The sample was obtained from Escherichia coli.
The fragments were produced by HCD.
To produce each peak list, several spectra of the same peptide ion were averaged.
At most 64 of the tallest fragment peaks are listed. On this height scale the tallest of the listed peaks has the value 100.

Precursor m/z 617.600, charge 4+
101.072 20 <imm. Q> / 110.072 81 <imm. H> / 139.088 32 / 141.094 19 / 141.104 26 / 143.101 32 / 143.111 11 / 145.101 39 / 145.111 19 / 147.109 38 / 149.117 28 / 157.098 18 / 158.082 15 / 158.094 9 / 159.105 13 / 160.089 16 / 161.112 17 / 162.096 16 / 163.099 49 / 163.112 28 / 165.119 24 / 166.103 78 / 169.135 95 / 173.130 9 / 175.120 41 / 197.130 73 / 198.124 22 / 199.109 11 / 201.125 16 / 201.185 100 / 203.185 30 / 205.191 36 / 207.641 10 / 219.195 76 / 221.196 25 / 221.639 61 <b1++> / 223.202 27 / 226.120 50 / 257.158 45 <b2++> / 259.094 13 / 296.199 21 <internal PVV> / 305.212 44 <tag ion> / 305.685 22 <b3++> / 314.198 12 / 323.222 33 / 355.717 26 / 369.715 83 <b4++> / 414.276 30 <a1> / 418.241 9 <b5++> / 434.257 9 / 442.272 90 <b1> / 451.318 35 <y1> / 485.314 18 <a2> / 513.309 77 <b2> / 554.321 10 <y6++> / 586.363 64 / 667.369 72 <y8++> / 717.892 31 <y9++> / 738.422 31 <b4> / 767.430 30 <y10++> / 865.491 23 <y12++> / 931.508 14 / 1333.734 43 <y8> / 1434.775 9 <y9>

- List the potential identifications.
  1. (itraq8)-HAPQPVVTPEEEELRK(itraq8) (confidence 99%)

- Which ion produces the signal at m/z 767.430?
  The ion at m/z 767.430 is y10++, corresponding to the last 10 residues (VTPEEEELRK), charge 2+.

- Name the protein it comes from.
  Pyruvate dehydrogenase [ubiquinone] (poxB, P07003), residues 178 to 193.

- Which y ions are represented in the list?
  y1, y6, y8, y9, y10 and y12.